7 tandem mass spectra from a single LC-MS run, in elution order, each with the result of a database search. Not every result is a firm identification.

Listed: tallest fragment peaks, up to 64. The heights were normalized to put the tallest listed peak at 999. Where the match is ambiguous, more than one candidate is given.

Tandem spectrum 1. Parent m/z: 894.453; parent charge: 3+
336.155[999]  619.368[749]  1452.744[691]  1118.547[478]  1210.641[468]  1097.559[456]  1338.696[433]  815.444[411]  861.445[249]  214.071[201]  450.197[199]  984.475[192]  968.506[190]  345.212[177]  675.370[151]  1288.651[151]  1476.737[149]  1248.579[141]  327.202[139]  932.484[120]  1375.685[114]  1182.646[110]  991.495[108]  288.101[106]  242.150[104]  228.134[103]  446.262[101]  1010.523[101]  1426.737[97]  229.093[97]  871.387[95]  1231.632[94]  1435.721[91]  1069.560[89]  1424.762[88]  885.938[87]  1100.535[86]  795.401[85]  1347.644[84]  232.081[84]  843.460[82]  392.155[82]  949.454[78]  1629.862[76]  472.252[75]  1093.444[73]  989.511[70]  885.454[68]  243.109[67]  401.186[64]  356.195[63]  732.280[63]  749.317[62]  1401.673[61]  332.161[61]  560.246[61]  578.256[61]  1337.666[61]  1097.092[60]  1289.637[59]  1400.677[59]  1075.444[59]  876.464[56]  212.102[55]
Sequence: STASVQSSLVMYPIYTYGTEAQRK as its M+1 isotope
Match confidence: tentative, 40%
Also possible: DNYKGSSAVLSALEDEIQSAELTLK - doubtful, 5%; STASVQ[+0.9840]SSLVMYPIYTYGTEAQRK - doubtful, 5%
Peaks accounted for, taking the likeliest candidate:
795.401,y13++
861.445,b9
1010.523,y17++
1288.651,y23-NH3++
1426.737,y12

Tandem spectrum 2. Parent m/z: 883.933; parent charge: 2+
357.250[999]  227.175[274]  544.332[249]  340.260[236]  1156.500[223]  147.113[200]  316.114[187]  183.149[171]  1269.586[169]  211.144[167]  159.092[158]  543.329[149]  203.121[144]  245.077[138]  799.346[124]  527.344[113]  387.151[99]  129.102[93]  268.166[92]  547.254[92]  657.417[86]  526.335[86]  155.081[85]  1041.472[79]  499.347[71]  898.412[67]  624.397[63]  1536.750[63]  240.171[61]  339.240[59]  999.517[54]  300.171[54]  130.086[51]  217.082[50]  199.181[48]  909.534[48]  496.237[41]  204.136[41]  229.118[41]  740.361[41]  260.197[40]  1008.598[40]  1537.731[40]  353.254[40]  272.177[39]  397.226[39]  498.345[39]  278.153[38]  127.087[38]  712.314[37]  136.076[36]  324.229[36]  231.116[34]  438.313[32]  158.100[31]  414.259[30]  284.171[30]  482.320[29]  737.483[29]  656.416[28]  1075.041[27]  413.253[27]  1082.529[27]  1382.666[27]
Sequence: MVGPIIDE[+14.0157]VSSEYEGK
Match confidence: fairly confident, 90%
Peaks accounted for:
129.102,y1-H2O
130.086,y1-NH3
136.076,imm. Y
147.113,y1
203.121,a2
204.136,y2
231.116,b2
268.166,int. GPI
324.229,int. PII
496.237,y4
712.314,y6
740.361,y13++
799.346,y7
898.412,y8
1041.472,y9
1156.500,y10
1269.586,y11
1382.666,y12
1536.750,y14

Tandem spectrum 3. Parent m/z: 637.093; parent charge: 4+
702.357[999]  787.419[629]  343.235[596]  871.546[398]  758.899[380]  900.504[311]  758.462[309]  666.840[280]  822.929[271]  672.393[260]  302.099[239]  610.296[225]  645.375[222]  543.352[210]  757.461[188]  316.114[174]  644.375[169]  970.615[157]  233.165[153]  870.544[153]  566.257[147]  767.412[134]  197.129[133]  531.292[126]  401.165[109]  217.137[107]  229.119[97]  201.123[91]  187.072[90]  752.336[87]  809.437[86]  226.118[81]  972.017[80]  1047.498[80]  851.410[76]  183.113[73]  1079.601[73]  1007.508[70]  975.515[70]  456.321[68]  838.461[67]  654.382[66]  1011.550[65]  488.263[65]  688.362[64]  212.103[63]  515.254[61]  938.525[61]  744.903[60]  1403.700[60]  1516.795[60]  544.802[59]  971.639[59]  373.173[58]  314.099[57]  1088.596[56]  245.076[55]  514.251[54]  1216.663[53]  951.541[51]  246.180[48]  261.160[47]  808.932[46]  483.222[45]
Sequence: DAEIHWVRPDLALQIDESLPVK as its M+1 isotope
Match confidence: confident, 99%
Peaks accounted for:
183.113,int. SL-H2O
187.072,b2
197.129,int. PV
201.123,int. SL
229.119,int. DL
245.076,int. DE
246.180,y2
316.114,b3
343.235,y3
456.321,y4
543.352,y5
566.257,b5
610.296,b10++
654.382,y6-H2O
666.840,b11++
672.393,y6
702.357,b12++
752.336,b6
758.899,b13++
787.419,y7
822.929,b14++
851.410,b7
900.504,y8
1007.508,b8
1403.700,b12
1516.795,b13

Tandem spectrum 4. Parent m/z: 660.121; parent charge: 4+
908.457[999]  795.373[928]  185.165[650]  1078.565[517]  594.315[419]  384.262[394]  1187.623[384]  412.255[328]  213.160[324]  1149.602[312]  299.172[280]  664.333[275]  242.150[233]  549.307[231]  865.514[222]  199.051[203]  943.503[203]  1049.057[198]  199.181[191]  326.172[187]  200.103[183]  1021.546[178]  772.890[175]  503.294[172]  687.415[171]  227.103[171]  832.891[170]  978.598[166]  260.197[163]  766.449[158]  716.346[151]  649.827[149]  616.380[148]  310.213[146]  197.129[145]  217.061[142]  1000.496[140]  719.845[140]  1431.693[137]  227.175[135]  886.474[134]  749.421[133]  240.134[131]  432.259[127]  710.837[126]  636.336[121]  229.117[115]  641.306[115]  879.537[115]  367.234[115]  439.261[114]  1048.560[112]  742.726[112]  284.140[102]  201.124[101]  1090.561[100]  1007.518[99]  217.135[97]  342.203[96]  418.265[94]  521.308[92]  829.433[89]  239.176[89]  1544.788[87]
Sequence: VLAQKPEVLLLDEPFGHIDNFLK as its M+2 isotope
Match confidence: confident, 99%
Peaks accounted for:
185.165,a2
213.160,b2
260.197,y2
326.172,int. PEV
342.203,int. EVL
384.262,a4
412.255,b4
503.294,y4-H2O
521.308,y4
594.315,y10++
636.336,y5
649.827,y11-H2O++
716.346,y12++
749.421,y6
766.449,b7
772.890,y13++
829.433,y14++
865.514,b8
886.474,y7
943.503,y8
978.598,b9
1048.560,y18++
1049.057,y18++ isotope
1090.561,y9
1187.623,y10
1431.693,y12
1544.788,y13

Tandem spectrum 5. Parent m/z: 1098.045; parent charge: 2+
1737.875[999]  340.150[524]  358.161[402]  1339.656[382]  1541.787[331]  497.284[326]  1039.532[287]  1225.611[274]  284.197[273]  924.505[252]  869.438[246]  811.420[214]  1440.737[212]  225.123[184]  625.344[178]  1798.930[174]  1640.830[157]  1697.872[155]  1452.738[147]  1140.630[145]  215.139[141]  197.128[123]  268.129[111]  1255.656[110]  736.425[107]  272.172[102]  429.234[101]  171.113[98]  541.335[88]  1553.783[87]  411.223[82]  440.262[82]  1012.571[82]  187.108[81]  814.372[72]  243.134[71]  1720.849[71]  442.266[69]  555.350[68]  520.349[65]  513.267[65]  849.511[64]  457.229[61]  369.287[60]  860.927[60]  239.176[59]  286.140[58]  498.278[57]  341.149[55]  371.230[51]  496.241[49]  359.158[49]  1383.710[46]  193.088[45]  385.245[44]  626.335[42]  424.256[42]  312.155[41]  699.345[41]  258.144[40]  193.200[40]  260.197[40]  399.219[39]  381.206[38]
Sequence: EIDVPSTLNWDLWQGPAPR as its M+1 isotope
Match confidence: confident, 99%
Peaks accounted for:
197.128,int. VP
215.139,a2
225.123,b2-H2O
243.134,b2
268.129,int. PST-H2O
272.172,y2
286.140,int. PST
312.155,int. DVP
340.150,b3-H2O
358.161,b3
429.234,a4
440.262,y4
457.229,b4
497.284,y5
513.267,int. PSTLN
625.344,y6
699.345,int. PSTLNW
811.420,y7
860.927,y15-NH3++
869.438,y15++
924.505,y8
1039.532,y9
1225.611,y10
1339.656,y11
1452.738,y12
1553.783,y13
1640.830,y14
1720.849,y15-NH3
1737.875,y15

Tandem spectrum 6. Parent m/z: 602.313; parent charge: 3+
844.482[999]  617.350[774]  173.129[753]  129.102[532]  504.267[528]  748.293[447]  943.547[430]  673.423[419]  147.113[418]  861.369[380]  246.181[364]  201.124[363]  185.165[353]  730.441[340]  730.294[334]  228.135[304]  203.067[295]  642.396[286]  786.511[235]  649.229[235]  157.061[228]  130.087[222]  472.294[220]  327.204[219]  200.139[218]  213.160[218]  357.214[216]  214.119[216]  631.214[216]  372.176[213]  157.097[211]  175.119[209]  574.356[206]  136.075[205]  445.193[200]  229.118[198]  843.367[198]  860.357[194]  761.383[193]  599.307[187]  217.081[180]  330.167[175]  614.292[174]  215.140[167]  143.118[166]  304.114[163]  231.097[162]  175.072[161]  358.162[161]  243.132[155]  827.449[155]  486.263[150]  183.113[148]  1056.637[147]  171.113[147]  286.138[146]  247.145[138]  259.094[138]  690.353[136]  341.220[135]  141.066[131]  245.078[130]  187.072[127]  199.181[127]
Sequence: SDTDTEVLVNLIEEVK as its M+1 isotope
Match confidence: confident, 99%
Peaks accounted for:
129.102,y1-H2O
130.087,y1-NH3
147.113,y1
175.072,a2
185.165,int. VL-CO
200.139,int. NL-CO
201.124,int. EV-CO
203.067,b2
213.160,int. VL
214.119,int. VN
215.140,int. IE-CO
217.081,int. DT
228.135,int. NL
229.118,int. EV
231.097,int. TE
243.132,int. IE
246.181,y2
259.094,int. EE
304.114,b3
327.204,int. LVN
330.167,int. TEV
341.220,int. NLI
357.214,y3-H2O
358.162,int. EEV
372.176,int. IEE
445.193,int. DTEV
504.267,y4
617.350,y5
631.214,b6-H2O
649.229,b6
730.294,b7-H2O
730.441,y6
748.293,b7
827.449,y7-NH3
843.367,b8-H2O
844.482,y7
943.547,y8
1056.637,y9

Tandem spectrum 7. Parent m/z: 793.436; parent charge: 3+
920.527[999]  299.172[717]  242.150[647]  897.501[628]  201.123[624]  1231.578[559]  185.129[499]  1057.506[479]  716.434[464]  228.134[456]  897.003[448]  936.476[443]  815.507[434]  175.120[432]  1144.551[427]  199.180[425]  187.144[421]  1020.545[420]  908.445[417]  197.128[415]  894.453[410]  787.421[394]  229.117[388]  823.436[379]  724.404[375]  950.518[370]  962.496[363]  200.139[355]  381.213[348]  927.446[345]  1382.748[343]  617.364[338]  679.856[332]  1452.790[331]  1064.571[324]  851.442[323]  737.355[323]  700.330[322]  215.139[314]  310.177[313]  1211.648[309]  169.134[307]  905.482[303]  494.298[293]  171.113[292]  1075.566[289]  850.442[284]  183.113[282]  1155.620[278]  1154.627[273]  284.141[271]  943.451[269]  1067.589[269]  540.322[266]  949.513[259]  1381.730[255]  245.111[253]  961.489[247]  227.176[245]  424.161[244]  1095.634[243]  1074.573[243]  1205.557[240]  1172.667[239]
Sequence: QWGNVGGLIAGLFKEDYALIGR as its M+1 isotope
Match confidence: leaning, 70%
Peaks accounted for:
175.120,y1
787.421,p-NH3+++
897.003,y17++
897.501,y17++ isotope
936.476,y8
1064.571,y9
1211.648,y10
1381.730,y12
1452.790,y13

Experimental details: Sample origin: Maribacter sp. MAR_2009_72. The study asks how particle-associated Maribacter strains degrade laminarin without a canonical polysaccharide utilization locus. Maribacter sp. MAR_2009_72 was grown on limiting casamino acids alone or with added laminarin, glucose or galactose, in triplicate cultures, and whole-cell proteomes were compared. Recorded for this sample: strain: MAR_2009_72 (DSM 29384); material: cells; medium: HaHa_100V with 0.3 g/L casamino acids; treatment: galactose; dose: 2 g/L; time: harvest at OD600 0.25. Enzyme: trypsin. Fragmentation: HCD; instrument: Q Exactive HF.